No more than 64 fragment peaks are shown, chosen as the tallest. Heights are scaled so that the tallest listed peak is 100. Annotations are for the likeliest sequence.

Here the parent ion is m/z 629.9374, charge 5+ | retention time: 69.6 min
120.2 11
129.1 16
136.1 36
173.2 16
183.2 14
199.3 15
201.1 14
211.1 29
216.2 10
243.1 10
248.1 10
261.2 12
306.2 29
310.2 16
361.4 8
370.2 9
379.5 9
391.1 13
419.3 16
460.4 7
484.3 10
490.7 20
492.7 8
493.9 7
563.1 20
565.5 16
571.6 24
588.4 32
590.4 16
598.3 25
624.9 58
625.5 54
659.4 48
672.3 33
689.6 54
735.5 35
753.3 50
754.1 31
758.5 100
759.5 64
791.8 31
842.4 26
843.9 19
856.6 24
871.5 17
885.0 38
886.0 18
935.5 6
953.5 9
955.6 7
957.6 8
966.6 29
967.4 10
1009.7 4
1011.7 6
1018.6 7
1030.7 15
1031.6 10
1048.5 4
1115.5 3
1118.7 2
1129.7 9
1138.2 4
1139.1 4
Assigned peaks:
248.1	y2 +TK
361.4	y3 +I
588.4	y6 +GGL
659.4	y7 +A
871.5	y9 +IV
689.6	y13++
492.7	b8++
735.5	b12++
791.8	b13++ +L
856.6	b14++ +E
885.0	b15++ +G
590.4	b15+++
1030.7	b17++ +YQ
1138.2	b19++ +NT
129.1	y1-H2O
957.6	b16-H2O++
758.5	y8 or b6
966.6	b16++ or b8-NH3
136.1	Y immonium
Top candidate: ESRWAKPKELEDLEGYQNTIVAGGLITK
Probability correct: 90%
Modifications: none
Mass error: +1.6 ppm
Bonds covered: 11 of 27
Source protein: Pre-mRNA-processing factor 40 homolog A (Prpf40a, Q9R1C7)
Protein positions: 206-233
Precursor neutral mass: 3144.651 Da
Order taken from the database: E1-K8, E9-D12, Y16-Q17, N18-T19, I20-V21, G23-L25, T27-K28

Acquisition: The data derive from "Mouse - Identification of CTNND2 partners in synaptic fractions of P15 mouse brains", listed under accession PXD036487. The biological source of the sample is Mus musculus. Recorded for this sample: strain: Swiss; material: brain synaptic membrane fraction; time: postnatal day 15. Proteins were proteolysed with trypsin. Peptides were fragmented with HCD and the spectra were recorded on Orbitrap Fusion. The fragment scans are low resolution (about ±0.5 m/z).